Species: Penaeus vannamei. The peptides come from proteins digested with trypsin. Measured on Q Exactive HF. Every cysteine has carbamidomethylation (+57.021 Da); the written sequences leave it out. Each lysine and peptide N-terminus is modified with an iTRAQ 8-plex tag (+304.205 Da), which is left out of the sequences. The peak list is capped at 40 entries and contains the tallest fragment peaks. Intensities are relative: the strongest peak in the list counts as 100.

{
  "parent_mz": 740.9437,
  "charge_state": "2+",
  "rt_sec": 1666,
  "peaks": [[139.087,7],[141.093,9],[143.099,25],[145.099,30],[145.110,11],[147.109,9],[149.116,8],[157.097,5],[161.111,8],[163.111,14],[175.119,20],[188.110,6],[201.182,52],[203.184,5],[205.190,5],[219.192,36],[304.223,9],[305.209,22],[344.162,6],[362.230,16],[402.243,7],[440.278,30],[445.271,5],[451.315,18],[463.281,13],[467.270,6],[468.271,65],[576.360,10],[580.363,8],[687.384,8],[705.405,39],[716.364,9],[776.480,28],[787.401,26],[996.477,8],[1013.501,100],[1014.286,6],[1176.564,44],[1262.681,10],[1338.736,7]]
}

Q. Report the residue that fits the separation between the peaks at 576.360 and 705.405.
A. Here the gap is 129.045, a match for glutamate (E) with its residue mass of 129.043.

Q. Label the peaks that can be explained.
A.
y1 451.315
y2 580.363
y4 776.480
b1 362.230
b2 463.281
b3 576.360
b4 705.405
b2-H2O 445.271
b4-H2O 687.384
whole tag 305.209

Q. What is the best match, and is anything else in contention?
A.
* GTLEPVEK - 0.99

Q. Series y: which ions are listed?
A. y1, y2 and y4.